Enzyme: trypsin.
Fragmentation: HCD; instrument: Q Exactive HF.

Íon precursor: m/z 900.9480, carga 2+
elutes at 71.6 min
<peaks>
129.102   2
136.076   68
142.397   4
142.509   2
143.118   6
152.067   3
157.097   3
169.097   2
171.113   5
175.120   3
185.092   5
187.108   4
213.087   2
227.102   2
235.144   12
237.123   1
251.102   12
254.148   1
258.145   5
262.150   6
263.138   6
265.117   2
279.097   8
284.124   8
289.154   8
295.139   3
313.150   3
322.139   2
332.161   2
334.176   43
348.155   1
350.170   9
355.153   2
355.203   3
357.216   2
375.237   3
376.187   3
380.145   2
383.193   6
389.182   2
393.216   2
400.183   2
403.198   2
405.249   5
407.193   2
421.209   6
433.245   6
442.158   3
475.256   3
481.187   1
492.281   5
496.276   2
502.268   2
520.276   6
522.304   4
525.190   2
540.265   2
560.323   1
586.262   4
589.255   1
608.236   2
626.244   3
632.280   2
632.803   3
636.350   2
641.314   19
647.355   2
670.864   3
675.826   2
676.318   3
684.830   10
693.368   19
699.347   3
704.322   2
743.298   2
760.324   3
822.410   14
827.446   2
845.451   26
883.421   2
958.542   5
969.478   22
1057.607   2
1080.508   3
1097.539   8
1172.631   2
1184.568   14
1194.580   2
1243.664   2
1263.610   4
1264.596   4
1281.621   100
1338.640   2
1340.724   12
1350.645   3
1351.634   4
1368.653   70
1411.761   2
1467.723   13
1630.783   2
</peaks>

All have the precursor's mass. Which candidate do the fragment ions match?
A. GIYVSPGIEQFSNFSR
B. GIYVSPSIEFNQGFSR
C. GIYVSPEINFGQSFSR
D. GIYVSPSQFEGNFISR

Option D.

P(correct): 99%
What each peak is:
mz,ion
136.076,imm(Y)
143.118,a2
157.097,SP-CO internal
169.097,VS-H2O internal
171.113,b2
175.120,y1
185.092,SP internal
187.108,VS internal
235.144,YV-CO internal
262.150,y2
263.138,YV internal
295.139,PSQ-H2O internal
313.150,PSQ internal
332.161,YVS-H2O internal
334.176,b3
350.170,YVS internal
375.237,y3
400.183,SPSQ internal
405.249,a4
433.245,b4
492.281,a5
502.268,b5-H2O
520.276,b5
522.304,y4
540.265,y9-H2O^2
632.803,y11-NH3^2
636.350,y5
641.314,y11^2
675.826,y12-H2O^2
676.318,y12-NH3^2
684.830,y12^2
693.368,y6
822.410,y7
969.478,y8
1080.508,y9-NH3
1097.539,y9
1184.568,y10
1263.610,y11-H2O
1264.596,y11-NH3
1281.621,y11
1350.645,y12-H2O
1351.634,y12-NH3
1368.653,y12
1467.723,y13
1630.783,y14
Another precursor seems to contribute: DYYTTYDPESGFNQTSSYAAPADVIPTSHYLK, charge 4, m/z 901.16; its peaks: b2 279.097, b3 442.158, y4 560.323, y5 647.355, y7 845.451, y8 958.542, y9 1057.607, y10 1172.631, y11 1243.664, y12 1340.724, y13 1411.761